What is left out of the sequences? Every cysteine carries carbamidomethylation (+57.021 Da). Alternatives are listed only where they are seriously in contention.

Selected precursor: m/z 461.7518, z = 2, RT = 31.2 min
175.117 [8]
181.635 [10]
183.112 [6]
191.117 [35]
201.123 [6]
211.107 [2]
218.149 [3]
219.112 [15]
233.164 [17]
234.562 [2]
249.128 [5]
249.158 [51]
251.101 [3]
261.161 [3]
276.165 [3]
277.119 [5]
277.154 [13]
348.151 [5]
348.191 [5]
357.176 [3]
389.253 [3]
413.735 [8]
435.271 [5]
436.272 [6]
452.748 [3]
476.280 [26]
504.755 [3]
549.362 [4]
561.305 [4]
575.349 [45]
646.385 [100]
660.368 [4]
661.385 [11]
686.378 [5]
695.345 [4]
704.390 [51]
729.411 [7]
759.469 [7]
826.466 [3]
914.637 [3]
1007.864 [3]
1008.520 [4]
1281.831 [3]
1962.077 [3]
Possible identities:
#1 AFEVSLTR | very high, 99%
Modified residues: none
Monoisotopic mass: 921.4920 Da
Error: -3.2 ppm
Explained intensity: 39%
Cleavages seen: 6 of 7
Protein match: Regulator of V-ATPase in vacuolar membrane protein 1 (RAV1, P47104)
Protein positions: 520-527
Neutral mass: 921.489 Da
Order taken from the database: A1-F2
Ions assigned:
m/z 175.117: y1+
m/z 191.117: a2+
m/z 219.112: b2+
m/z 276.165: y2+
m/z 348.151: b3+
m/z 389.253: y3+
m/z 452.748: prec-H2O++
m/z 476.280: y4+
m/z 575.349: y5+
m/z 686.378: y6-H2O+
m/z 704.390: y6+

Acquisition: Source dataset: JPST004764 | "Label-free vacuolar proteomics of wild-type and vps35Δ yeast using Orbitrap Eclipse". The origin of the sample is Saccharomyces cerevisiae. Vacuole isolation from stationary-phase cells; digestion with the Preomics iST kit; label-free DDA on an Orbitrap Eclipse with FAIMS (-45/-65 V); Proteome Discoverer search against UniProt yeast, 1% FDR. The sample: strain: BY4741; material: isolated vacuoles; genotype: vps35 deletion; time: stationary phase. Protease for the digest: trypsin. The measurements used Orbitrap Eclipse as the mass spectrometer and HCD for fragmentation.